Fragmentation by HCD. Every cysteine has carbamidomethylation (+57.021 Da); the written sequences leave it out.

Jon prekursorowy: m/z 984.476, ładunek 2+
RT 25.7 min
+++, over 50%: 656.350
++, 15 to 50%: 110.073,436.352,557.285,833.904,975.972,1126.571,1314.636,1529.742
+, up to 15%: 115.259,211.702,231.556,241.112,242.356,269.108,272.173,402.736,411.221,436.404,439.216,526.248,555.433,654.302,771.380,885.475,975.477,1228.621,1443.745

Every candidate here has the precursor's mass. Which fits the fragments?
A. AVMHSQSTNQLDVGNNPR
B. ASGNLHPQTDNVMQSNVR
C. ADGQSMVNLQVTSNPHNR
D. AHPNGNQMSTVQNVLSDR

AVMHSQSTNQLDVGNNPR, candidate A. In terms of matched b and y ions, the counts are 11 for A, 0 for B, 0 for C and 0 for D.

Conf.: 0.99
Annotated peaks:
110.07 → imm H
241.11 → MH-28 internal
269.11 → MH internal
272.17 → y2
411.22 → a4
439.22 → b4
526.25 → b5
557.29 → y5
654.30 → b6
656.35 → y6
771.38 → y7
833.90 → y15^2
975.48 → prec-18^2
975.97 → prec-17^2
1126.57 → y10
1314.64 → y12
1529.74 → y14